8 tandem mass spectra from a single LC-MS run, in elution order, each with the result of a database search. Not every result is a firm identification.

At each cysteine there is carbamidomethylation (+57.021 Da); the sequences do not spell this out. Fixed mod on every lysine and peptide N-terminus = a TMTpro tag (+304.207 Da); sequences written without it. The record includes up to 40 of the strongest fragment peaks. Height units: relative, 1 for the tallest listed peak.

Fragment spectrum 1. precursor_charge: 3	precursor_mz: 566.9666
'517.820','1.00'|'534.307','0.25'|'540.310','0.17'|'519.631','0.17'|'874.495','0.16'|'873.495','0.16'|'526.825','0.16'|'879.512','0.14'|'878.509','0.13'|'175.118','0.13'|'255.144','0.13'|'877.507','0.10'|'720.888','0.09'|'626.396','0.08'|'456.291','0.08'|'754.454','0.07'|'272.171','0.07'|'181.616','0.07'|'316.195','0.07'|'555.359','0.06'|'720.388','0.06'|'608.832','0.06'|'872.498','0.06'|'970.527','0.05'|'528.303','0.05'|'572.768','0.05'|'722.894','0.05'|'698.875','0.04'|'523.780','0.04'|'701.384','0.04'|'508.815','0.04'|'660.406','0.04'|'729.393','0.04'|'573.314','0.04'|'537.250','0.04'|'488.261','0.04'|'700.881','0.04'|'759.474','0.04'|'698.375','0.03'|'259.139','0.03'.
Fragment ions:
175.118: y1
272.171: y2
456.291: y4
555.359: y5
626.396: y6
754.454: y7
970.527: y9
537.250: b6^2+
572.768: b7^2+
255.144: y2-NH3
316.195: b3-H3PO4^2+
488.261: b6-H3PO4^2+
523.780: b7-H3PO4^2+
573.314: b8-H3PO4^2+
608.832: b9-H3PO4^2+
534.307: p-H3PO4^3+
Putative peptide: RTS[Phospho]SEQAVALPR
Reliability: 75%
Other contenders: RT[Phospho]SSEQAVALPR (20%)

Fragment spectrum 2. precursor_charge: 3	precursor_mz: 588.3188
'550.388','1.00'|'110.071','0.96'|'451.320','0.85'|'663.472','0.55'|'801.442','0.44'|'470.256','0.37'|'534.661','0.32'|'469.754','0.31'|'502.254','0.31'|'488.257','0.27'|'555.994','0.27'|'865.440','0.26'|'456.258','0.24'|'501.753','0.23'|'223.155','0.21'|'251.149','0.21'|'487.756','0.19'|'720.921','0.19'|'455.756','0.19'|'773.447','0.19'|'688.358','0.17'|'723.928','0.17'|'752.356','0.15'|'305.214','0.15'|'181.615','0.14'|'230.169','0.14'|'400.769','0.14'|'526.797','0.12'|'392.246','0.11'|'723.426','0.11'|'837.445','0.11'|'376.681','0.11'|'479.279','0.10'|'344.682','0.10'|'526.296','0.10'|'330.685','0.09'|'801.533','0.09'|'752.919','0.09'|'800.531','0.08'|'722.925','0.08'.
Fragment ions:
451.320: y1
550.388: y2
663.472: y3
800.531: y4
400.769: y4^2+
392.246: b1
479.279: b2
752.356: b5-H3PO4
865.440: b6-H3PO4
501.753: b7-H3PO4^2+
223.155: internal-LH-CO
251.149: internal-LH
110.071: Imm-H
305.214: cleaved tag
Putative peptide: SSM[Oxidation]S[Phospho]GLHLVK
Reliability: 95%

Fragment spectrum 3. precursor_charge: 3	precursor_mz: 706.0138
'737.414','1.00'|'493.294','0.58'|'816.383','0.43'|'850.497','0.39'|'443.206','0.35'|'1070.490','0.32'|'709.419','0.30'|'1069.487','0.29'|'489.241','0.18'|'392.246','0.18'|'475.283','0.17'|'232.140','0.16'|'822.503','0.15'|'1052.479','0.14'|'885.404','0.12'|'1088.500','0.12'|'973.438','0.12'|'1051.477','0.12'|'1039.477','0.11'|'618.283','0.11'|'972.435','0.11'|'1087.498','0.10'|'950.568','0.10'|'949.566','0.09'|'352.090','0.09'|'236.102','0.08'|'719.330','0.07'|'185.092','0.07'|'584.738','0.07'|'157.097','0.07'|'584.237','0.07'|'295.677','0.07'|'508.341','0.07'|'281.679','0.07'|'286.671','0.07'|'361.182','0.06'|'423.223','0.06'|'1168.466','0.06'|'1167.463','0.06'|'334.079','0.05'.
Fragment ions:
232.140: y2
361.182: y3
489.241: y4
618.283: y5
719.330: y6
816.383: y7
1167.463: y10
584.237: y10^2+
392.246: b1
493.294: b2
737.414: b4
850.497: b5
949.566: b6
885.404: y8-H3PO4
443.206: y8-H3PO4^2+
972.435: y9-H3PO4
1069.487: y10-H3PO4
475.283: b2-H2O
709.419: a4
822.503: a5
157.097: internal-PS-CO
185.092: internal-PS
334.079: internal-PSS[Phospho]-H2O
352.090: internal-PSS[Phospho]
584.738: y10^2+ iso1
950.568: b6 iso1
973.438: y9-H3PO4 iso1
1070.490: y10-H3PO4 iso1
1168.466: y10 iso1
Putative peptide: STPFIVPSS[Phospho]PTEQEGR
Reliability: 98%

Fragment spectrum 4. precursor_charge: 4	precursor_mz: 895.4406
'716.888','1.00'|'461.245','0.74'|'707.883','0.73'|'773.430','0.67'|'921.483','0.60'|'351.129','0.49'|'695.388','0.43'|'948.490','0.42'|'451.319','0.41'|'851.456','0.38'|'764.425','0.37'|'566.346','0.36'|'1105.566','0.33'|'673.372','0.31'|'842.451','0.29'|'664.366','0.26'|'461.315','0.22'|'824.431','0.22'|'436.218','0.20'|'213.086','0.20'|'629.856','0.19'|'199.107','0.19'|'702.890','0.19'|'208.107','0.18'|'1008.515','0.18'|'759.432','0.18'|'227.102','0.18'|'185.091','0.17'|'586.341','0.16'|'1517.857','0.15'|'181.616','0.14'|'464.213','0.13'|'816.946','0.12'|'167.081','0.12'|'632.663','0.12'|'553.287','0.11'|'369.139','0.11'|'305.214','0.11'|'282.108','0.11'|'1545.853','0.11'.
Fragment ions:
451.319: y1
566.346: y2
695.388: y3
824.431: y4
921.483: y5
461.245: y5^2+
1008.515: y6
1105.566: y7
553.287: y7^2+
461.315: b1
586.341: b8^2+
629.856: b9^2+
673.372: b10^2+
716.888: b11^2+
1545.853: b12
773.430: b12^2+
816.946: b13^2+
664.366: b10-H2O^2+
707.883: b11-H2O^2+
764.425: b12-H2O^2+
851.456: b14-H3PO4^2+
1517.857: a12
167.081: internal-PS-H2O
185.091: internal-PS
199.107: internal-PE-CO
213.086: internal-PD
227.102: internal-PE
305.214: cleaved tag
Putative peptide: RPPSQSLTSSSLSS[Phospho]PDIFDSPSPEEDK
Reliability: 90%
Other contenders: RPPSQSLTSSSLSSPDIFDS[Phospho]PSPEEDK (5%)

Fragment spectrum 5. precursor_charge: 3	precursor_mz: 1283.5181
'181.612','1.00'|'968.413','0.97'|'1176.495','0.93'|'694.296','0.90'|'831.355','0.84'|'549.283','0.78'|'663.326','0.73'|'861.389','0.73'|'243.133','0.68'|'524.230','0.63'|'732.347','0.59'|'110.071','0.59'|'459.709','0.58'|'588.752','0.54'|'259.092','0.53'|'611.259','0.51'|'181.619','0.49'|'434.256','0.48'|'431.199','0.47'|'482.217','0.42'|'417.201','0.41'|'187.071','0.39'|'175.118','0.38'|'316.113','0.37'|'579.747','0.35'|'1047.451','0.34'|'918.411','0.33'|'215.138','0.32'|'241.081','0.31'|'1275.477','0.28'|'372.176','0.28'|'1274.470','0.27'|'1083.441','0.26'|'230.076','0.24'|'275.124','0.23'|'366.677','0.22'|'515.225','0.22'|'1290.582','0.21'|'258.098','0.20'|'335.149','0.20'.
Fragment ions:
175.118: y1
335.149: y2
482.217: y3
611.259: y4
434.256: b1
549.283: b2
663.326: b3
1274.470: b8
694.296: y5-CH4SO
831.355: y6-CH4SO
968.413: y7-CH4SO
1083.441: y8-CH4SO
732.347: b4-H3PO4
861.389: b5-H3PO4
918.411: b6-H3PO4
1047.451: b7-H3PO4
1176.495: b8-H3PO4
230.076: internal-GGD
316.113: internal-EGE
372.176: internal-EEI
110.071: Imm-H
1275.477: b8 iso1
Putative peptide: EDNS[Phospho]EGEEILEEVGGDLEEEDDHHM[Oxidation]EFCR
Reliability: 90%

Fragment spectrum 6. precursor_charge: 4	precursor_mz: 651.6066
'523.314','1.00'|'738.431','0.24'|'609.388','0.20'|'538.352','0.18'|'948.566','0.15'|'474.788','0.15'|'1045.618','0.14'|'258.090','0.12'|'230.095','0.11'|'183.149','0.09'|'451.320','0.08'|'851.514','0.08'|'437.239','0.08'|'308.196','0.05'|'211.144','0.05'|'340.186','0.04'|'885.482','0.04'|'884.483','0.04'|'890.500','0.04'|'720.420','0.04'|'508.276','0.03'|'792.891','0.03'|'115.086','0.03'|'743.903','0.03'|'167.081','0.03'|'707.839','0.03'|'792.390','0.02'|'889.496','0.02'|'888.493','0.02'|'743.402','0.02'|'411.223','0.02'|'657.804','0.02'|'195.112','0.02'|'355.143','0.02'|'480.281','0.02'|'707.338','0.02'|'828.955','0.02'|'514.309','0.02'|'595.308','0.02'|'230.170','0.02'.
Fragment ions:
451.320: y1
538.352: y2
609.388: y3
657.804: b8^2+
707.338: b9^2+
792.390: b11^2+
720.420: y4-NH3
743.402: b11-H3PO4^2+
707.839: b9^2+ iso1
743.903: b11-H3PO4^2+ iso1
792.891: b11^2+ iso1
Putative peptide: SNS[Phospho]RLEDQVIGVALQASK
Reliability: 45%
Other contenders: S[Phospho]NSRLEDQVIGVALQASK (45%)

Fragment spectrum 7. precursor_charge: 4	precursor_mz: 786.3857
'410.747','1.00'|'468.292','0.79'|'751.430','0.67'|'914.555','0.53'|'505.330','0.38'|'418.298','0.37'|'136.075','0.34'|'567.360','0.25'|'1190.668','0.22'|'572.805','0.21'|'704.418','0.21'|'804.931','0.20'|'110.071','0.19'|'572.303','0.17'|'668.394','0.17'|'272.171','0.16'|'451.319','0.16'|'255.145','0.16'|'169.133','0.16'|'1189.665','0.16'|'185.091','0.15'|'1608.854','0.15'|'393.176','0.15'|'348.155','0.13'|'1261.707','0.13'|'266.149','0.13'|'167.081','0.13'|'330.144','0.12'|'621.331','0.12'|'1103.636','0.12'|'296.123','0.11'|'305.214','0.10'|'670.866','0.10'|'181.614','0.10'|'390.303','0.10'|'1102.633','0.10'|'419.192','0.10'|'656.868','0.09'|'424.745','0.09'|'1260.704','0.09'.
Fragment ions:
272.171: y2
468.292: y4
567.360: y5
704.418: y6
914.555: y8
1102.633: y10
1189.665: y11
1260.704: y12
418.298: b1
505.330: b2
668.394: b3
255.145: y2-NH3
751.430: b4-H3PO4
390.303: a1
167.081: internal-PS-H2O
185.091: internal-PS
330.144: internal-PSY-H2O
348.155: internal-PSY
419.192: internal-PSYA
110.071: Imm-H
136.075: Imm-Y
305.214: cleaved tag
1103.636: y10 iso1
1190.668: y11 iso1
1261.707: y12 iso1
Putative peptide: ISYT[Phospho]PPES[Phospho]PVPSYASSTPLHVPVPR
Reliability: 70%
Other contenders: ISYT[Phospho]PPESPVPS[Phospho]YASSTPLHVPVPR (25%); ISYT[Phospho]PPESPVPSY[Phospho]ASSTPLHVPVPR (5%)

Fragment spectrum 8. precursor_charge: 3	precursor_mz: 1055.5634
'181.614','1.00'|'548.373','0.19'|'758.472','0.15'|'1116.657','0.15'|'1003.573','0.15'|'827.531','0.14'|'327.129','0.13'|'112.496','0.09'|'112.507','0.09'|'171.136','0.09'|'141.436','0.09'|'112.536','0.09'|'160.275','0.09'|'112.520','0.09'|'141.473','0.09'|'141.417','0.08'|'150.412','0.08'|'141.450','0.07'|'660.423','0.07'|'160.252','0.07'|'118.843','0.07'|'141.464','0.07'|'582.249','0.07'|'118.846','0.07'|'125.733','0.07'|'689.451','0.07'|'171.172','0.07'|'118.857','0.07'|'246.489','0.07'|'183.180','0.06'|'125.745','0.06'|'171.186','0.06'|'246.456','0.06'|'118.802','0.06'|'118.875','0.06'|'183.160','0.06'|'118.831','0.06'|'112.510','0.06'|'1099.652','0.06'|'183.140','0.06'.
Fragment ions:
548.373: y2
689.451: b4
1003.573: b7
1116.657: b8
827.531: y5-H3PO4
1099.652: b8-NH3
Putative peptide: ASLLDQALPNDVLFSSTYPS[Phospho]LPK
Reliability: 50%

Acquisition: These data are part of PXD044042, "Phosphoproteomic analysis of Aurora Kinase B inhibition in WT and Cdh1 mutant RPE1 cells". Taxonomy: Homo sapiens. Sample details: strain: RPE1; material: cells; tmt mix: wild type and Cdh1 mutant, barasertib and untreated. Peptides were generated by digestion with trypsin. The mass spectrometer used was Orbitrap Eclipse, with HCD as the fragmentation method.